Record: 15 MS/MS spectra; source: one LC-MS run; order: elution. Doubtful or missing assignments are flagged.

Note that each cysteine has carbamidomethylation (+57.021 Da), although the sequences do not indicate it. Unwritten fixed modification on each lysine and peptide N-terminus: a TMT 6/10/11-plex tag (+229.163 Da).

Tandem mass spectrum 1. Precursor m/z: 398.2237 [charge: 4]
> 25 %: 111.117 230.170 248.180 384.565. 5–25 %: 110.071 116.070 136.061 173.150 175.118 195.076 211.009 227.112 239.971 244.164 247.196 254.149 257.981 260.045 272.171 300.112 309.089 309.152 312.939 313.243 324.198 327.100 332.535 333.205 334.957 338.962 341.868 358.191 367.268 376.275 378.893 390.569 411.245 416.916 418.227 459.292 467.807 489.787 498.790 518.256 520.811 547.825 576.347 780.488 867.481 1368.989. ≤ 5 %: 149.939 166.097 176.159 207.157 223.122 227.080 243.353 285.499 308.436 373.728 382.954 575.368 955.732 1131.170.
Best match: no reliable match

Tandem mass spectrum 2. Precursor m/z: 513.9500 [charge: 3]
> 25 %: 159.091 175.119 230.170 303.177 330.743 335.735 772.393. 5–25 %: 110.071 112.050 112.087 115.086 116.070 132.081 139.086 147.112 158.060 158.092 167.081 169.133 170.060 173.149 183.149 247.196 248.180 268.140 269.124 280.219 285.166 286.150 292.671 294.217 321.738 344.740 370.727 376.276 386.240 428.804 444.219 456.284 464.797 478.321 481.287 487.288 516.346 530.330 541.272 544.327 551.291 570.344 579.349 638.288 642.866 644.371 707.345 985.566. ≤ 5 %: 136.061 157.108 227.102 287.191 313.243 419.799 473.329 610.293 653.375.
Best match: KT(+79.97)PVASDQR
Reliability: possible, 45%
Fragment matches: [(112.087, "R-17 immonium"), (157.108, "y1-18"), (158.092, "y1-17"), (175.119, "y1"), (230.170, "intact tag"), (285.166, "y2-18"), (286.150, "y2-17"), (294.217, "b1(2+)"), (303.177, "y2"), (335.735, "b2-98(2+)"), (481.287, "precursor-98(3+)"), (570.344, "b7-98(2+)"), (772.393, "y7")]

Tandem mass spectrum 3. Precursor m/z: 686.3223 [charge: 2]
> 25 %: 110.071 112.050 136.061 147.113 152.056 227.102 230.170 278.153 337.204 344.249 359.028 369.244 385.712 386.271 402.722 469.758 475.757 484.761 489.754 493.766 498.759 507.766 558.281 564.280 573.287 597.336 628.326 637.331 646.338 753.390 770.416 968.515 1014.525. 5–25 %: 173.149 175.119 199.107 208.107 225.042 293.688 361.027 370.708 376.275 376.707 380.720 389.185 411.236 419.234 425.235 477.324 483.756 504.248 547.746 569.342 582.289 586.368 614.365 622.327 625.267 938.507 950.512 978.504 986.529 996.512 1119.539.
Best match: not identified

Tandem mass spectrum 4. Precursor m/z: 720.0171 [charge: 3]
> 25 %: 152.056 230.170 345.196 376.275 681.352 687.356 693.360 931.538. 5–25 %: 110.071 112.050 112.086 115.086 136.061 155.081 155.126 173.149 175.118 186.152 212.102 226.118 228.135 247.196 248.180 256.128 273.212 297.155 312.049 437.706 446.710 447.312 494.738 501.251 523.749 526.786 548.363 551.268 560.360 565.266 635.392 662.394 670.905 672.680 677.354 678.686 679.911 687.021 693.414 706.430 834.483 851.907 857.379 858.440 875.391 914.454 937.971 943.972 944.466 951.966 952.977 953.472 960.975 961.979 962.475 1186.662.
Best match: DSSCGRPGT(+79.97)PGAASTAK
Reliability: likely, 80%
Other contenders: DSS(+79.97)CGRPGTPGAASTAK, unlikely, 15%; DS(+79.97)SCGRPGTPGAASTAK, unlikely, 5%
Fragment matches for the first candidate: [(112.086, "R-17 immonium"), (226.118, "internal PGA"), (230.170, "intact tag"), (297.155, "internal PGAA"), (345.196, "b1"), (376.275, "y1"), (437.706, "b6-18(2+)"), (446.710, "b6(2+)"), (447.312, "y2"), (501.251, "b3-18"), (523.749, "b8(2+)"), (548.363, "y3"), (565.266, "b9-98(2+)"), (635.392, "y4"), (687.356, "precursor-98(3+)"), (706.430, "y5"), (834.483, "y7"), (858.440, "y16-98(2+)"), (875.391, "b6-17"), (931.538, "y8")]

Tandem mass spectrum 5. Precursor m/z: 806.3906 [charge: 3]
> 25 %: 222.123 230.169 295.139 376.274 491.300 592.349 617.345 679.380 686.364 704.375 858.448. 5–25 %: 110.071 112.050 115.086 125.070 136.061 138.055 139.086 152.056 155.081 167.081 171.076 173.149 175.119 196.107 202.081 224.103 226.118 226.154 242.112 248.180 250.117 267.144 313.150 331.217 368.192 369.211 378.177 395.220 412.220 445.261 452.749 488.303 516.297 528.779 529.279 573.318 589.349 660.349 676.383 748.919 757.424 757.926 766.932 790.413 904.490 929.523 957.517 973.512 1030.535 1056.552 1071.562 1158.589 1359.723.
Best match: TNATSPGVNSSTS(+79.97)PQSTDK
Reliability: likely, 80%
Other contenders: TNATSPGVNSS(+79.97)TSPQSTDK, unlikely, 10%; TNATSPGVNSST(+79.97)SPQSTDK, unlikely, 5%
Fragment matches for the first candidate: [(155.081, "internal PG"), (202.081, "internal NS"), (224.103, "internal SPG-18"), (226.118, "internal PQ"), (230.169, "intact tag"), (242.112, "internal SPG"), (295.139, "internal PQS-18"), (313.150, "internal PQS"), (331.217, "b1"), (368.192, "internal PGVN"), (376.274, "y1"), (395.220, "y5-18(2+)"), (445.261, "b2"), (452.749, "y6(2+)"), (488.303, "a3"), (491.300, "y2"), (516.297, "b3"), (589.349, "a4"), (592.349, "y3"), (617.345, "b4"), (676.383, "a5"), (679.380, "y4"), (686.364, "b5-18"), (704.375, "b5"), (790.413, "y5-17"), (858.448, "b7"), (904.490, "y6"), (929.523, "a8"), (957.517, "b8"), (973.512, "y7-98"), (1071.562, "b9"), (1158.589, "b10")]

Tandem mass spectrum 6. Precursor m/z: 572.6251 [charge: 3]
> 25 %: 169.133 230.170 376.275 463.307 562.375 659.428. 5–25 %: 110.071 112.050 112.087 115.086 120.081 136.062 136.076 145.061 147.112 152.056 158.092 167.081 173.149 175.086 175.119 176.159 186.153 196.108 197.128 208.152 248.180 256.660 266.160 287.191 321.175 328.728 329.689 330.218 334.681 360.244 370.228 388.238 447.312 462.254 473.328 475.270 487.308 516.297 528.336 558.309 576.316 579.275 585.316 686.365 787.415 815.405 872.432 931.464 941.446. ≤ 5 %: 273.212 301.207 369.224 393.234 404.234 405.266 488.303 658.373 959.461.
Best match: GTQS(+79.97)TEGSPVSK
Reliability: likely, 65%
Other contenders: GTQST(+79.97)EGSPVSK, unlikely, 20%; GTQSTEGS(+79.97)PVSK, unlikely, 15%
Fragment matches for the first candidate: [(230.170, "intact tag"), (287.191, "b1"), (330.218, "y4(2+)"), (360.244, "a2"), (370.228, "b2-18"), (376.275, "y1"), (388.238, "b2"), (393.234, "y6-18(2+)"), (463.307, "y2"), (488.303, "a3"), (516.297, "b3"), (562.375, "y3"), (585.316, "b4-98"), (659.428, "y4"), (686.365, "b5-98"), (815.405, "b6-98"), (872.432, "b7-98"), (959.461, "b8-98")]

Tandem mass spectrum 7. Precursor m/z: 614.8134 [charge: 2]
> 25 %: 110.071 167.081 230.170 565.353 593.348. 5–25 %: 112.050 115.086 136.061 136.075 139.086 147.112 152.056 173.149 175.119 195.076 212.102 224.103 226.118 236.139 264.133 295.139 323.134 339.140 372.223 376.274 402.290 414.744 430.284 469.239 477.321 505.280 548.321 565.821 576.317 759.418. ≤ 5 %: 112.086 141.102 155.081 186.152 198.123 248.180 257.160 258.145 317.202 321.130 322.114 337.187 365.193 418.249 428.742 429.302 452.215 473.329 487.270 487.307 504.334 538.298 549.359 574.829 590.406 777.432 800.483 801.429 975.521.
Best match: unassigned

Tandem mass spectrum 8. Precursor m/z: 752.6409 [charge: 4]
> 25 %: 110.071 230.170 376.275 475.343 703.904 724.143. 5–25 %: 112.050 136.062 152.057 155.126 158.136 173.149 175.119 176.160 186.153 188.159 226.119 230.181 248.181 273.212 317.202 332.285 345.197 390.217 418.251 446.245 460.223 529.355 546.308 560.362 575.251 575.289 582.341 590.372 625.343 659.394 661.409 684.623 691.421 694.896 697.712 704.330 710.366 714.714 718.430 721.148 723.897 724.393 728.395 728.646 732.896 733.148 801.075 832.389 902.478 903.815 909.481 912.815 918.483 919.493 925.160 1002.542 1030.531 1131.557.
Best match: no reliable match

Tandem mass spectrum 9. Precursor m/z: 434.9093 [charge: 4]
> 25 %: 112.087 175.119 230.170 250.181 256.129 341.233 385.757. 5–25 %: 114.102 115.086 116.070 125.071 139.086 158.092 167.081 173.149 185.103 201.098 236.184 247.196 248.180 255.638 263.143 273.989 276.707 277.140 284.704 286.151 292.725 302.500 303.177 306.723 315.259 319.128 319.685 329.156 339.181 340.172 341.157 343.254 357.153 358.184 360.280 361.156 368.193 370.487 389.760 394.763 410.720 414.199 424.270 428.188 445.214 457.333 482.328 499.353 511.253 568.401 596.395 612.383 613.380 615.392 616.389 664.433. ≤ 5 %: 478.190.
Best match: unidentified

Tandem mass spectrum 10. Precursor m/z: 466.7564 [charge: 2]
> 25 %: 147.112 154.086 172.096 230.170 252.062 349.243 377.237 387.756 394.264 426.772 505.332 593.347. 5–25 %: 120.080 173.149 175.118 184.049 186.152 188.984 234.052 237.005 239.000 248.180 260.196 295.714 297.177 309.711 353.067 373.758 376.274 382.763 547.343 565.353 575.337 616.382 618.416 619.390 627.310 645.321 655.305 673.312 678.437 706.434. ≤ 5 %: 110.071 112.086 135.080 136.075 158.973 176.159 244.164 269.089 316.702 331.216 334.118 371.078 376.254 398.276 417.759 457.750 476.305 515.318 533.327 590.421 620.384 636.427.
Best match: no confident match

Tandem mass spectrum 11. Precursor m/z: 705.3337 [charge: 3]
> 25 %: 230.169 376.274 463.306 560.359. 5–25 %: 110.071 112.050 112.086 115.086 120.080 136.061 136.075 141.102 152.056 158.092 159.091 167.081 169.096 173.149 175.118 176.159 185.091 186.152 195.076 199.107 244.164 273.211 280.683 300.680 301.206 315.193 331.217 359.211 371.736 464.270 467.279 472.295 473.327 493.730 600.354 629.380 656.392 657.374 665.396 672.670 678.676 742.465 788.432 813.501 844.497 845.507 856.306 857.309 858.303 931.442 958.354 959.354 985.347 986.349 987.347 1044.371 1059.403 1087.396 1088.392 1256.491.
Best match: EIQSTLEGDRGS(+79.97)GNWR
Reliability: likely, 80%
Fragment matches: [(112.086, "R-17 immonium"), (158.092, "y1-17"), (159.091, "W immonium"), (175.118, "y1"), (230.169, "intact tag"), (331.217, "a1"), (359.211, "b1"), (472.295, "b2"), (493.730, "y9-98(2+)"), (600.354, "b3"), (672.670, "precursor-98(3+)"), (788.432, "b5")]

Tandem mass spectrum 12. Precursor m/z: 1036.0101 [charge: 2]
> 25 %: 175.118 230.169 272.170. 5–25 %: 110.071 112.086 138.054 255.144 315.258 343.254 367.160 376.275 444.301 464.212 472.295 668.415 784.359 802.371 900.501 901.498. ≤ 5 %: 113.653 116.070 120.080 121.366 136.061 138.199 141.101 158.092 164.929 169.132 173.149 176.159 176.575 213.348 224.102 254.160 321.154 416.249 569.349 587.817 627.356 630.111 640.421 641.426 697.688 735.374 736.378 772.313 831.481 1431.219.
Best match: LEPVYS(+79.97)PPGSPPPGDPR
Reliability: likely, 75%
Other contenders: LEPVYSPPGS(+79.97)PPPGDPR, unlikely, 20%
Fragment matches for the first candidate: [(112.086, "R-17 immonium"), (158.092, "y1-17"), (175.118, "y1"), (230.169, "intact tag"), (254.160, "y2-18"), (255.144, "y2-17"), (272.170, "y2"), (315.258, "a1"), (343.254, "b1"), (367.160, "internal PPGD"), (444.301, "a2"), (464.212, "internal PPPGD"), (472.295, "b2"), (569.349, "b3"), (640.421, "a4"), (668.415, "b4"), (735.374, "y7"), (831.481, "b5"), (900.501, "b6-98"), (901.498, "b6-98+i")]

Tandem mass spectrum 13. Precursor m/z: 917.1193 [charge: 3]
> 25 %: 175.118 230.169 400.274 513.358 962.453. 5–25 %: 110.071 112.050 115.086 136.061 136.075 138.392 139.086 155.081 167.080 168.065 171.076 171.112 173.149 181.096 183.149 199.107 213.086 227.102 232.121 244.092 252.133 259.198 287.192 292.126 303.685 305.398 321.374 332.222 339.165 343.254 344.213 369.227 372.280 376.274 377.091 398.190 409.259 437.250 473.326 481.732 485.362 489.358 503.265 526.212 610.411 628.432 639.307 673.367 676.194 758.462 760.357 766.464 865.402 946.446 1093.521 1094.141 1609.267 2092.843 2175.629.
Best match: GLIPSS(+79.97)PQNEPTASVPPESDVYR
Reliability: possible, 55%
Other contenders: GLIPS(+79.97)SPQNEPTASVPPESDVYR, unlikely, 25%
Fragment matches for the first candidate: [(136.075, "Y immonium"), (171.112, "internal PT-28"), (175.118, "y1"), (181.096, "internal PT-18"), (199.107, "internal PT"), (227.102, "internal EP"), (230.169, "intact tag"), (244.092, "internal NE"), (259.198, "a1"), (287.192, "b1"), (372.280, "a2"), (400.274, "b2"), (437.250, "y3"), (481.732, "y8(2+)"), (485.362, "a3"), (513.358, "b3"), (526.212, "internal PPESD"), (610.411, "b4"), (639.307, "y5"), (766.464, "b6-98"), (865.402, "y7"), (962.453, "y8")]

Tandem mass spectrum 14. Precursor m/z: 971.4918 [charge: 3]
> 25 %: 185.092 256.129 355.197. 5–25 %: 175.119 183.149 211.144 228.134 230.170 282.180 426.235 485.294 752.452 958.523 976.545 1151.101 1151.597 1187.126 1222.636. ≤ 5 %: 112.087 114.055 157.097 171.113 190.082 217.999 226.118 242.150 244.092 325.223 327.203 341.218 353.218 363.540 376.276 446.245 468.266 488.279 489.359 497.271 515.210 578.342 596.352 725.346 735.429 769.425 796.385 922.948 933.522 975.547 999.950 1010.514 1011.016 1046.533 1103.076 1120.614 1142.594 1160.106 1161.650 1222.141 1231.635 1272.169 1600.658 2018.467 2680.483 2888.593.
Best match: no reliable match

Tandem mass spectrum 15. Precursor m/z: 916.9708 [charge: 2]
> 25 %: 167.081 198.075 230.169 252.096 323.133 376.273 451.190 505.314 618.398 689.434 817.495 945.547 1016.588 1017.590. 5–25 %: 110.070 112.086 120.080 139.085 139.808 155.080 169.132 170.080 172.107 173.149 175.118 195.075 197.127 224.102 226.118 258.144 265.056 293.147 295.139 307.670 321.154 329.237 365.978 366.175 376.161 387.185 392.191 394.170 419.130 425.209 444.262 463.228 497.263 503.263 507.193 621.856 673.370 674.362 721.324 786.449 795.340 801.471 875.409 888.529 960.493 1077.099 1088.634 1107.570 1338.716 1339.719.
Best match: no peptide assigned

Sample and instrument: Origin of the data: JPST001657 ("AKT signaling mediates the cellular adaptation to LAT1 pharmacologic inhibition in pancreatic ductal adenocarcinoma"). The biological material was derived from Homo sapiens. The study asks how pancreatic cancer cells adapt to pharmacologic inhibition of the amino acid transporter LAT1. MIA PaCa-2 cells were treated with the LAT1 inhibitor JPH203, and a second experiment combined it with the AKT inhibitor MK-2206. Each experiment is one TMT-multiplexed set: the phosphoproteomics set was enriched by IMAC and run as several fractions, and the combination set was run as two runs. The proteins underwent trypsin digestion. MS instrument: Q Exactive.